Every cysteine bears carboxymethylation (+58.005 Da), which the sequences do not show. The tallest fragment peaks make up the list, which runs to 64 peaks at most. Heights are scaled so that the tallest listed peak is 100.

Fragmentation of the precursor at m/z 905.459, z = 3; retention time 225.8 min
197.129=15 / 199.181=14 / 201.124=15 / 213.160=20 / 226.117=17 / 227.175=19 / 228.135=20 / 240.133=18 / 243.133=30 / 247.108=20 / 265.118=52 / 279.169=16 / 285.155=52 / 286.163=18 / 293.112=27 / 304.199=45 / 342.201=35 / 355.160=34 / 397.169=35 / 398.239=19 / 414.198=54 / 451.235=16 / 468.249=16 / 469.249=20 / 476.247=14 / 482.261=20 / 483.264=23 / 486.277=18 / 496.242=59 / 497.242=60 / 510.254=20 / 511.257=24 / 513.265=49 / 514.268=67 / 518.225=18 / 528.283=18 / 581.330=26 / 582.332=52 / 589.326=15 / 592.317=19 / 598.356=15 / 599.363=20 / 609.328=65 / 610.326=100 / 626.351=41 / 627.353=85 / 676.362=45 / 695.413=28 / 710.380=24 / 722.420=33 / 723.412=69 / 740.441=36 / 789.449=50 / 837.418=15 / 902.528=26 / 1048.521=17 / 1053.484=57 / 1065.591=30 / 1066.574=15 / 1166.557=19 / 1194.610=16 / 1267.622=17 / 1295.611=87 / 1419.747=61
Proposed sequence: DRTSYTLTDLEPGAEYIISITAER (90%)
Elemental formula: C118H188N30O43; Monoisotopic mass: 2713.3447 Da; Matched intensity: 26%; Measured neutral mass: 2713.355 Da
Ions assigned:
197.129=15 = n/a / 199.181=14 = n/a / 201.124=15 = n/a / 213.160=20 = n/a / 226.117=17 = int(PGA) / 227.175=19 = n/a / 228.135=20 = n/a / 240.133=18 = n/a / 243.133=30 = n/a / 247.108=20 = n/a / 265.118=52 = n/a / 279.169=16 = n/a / 285.155=52 = n/a / 286.163=18 = y5-H2O++ / 293.112=27 = n/a / 304.199=45 = n/a / 342.201=35 = n/a / 355.160=34 = int(EPGA) / 397.169=35 = n/a / 398.239=19 = n/a / 414.198=54 = n/a / 451.235=16 = n/a / 468.249=16 = n/a / 469.249=20 = n/a / 476.247=14 = y4 / 482.261=20 = n/a / 483.264=23 = n/a / 486.277=18 = n/a / 496.242=59 = n/a / 497.242=60 = n/a / 510.254=20 = n/a / 511.257=24 = n/a / 513.265=49 = n/a / 514.268=67 = n/a / 518.225=18 = int(PGAEY) / 528.283=18 = n/a / 581.330=26 = n/a / 582.332=52 = n/a / 589.326=15 = y5 / 592.317=19 = n/a / 598.356=15 = n/a / 599.363=20 = n/a / 609.328=65 = n/a / 610.326=100 = n/a / 626.351=41 = n/a / 627.353=85 = n/a / 676.362=45 = y6 / 695.413=28 = n/a / 710.380=24 = y13++ / 722.420=33 = n/a / 723.412=69 = n/a / 740.441=36 = n/a / 789.449=50 = y7 / 837.418=15 = b7 / 902.528=26 = y8 / 1048.521=17 = n/a / 1053.484=57 = b9 / 1065.591=30 = y9 / 1066.574=15 = n/a / 1166.557=19 = b10 / 1194.610=16 = n/a / 1267.622=17 = a11 / 1295.611=87 = b11 / 1419.747=61 = y13

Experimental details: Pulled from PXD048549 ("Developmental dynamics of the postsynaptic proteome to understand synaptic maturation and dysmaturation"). The study's record names Callithrix jacchus and Mus musculus. Experimental condition: health: normal; time: adult; extract: postsynaptic density fraction. The digestion used trypsin. Which instrument and fragmentation? Q Exactive HF-X and HCD.